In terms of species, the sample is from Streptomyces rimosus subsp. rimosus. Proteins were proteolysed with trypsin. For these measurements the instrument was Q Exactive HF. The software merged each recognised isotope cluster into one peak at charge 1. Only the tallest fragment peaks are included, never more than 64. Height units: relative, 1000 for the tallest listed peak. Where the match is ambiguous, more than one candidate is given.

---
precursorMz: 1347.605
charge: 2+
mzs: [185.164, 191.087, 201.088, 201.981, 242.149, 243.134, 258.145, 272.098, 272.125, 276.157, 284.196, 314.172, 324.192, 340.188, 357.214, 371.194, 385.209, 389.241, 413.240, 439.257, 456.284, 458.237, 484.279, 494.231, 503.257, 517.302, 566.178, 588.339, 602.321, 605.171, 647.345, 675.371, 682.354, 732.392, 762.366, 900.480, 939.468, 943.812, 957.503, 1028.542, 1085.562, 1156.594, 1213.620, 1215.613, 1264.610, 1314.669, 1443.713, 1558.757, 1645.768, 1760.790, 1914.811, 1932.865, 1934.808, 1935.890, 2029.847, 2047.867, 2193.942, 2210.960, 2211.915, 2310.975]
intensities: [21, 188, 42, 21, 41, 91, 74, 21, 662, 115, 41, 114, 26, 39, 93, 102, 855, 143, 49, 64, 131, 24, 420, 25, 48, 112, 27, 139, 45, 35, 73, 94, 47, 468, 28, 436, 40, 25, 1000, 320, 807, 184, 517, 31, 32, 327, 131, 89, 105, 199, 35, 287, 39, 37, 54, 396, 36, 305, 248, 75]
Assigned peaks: 276.157 y2; 389.241 y3; 517.302 y4; 588.339 y5; 675.371 y6; 732.392 y7; 900.480 y9; 957.503 y10; 1028.542 y11; 1085.562 y12; 1156.594 y13; 1213.620 y14; 1314.669 y15; 1443.713 y16; 1558.757 y17; 1645.768 y18; 1760.790 y19; 1932.865 y21; 2047.867 y22; 2210.960 y23; 272.125 b3; 385.209 b4; 484.279 b5; 647.345 b6; 762.366 b7; 258.145 y2-H2O; 2029.847 y22-H2O; 357.214 a4; 456.284 a5; 201.088 int. AE; 242.149 int. QI; 243.134 int. EL; 314.172 int. AEL; 371.194 int. QIE; 413.240 int. AELV
Possible sequences:
1. AAELVYDGDDSDETGAGAGPAGSAQIEK (0.99)
Modifications: none; Formula: C111H172N30O48; Protein's organism: Streptomyces rimosus; Observed mass: 2693.195 Da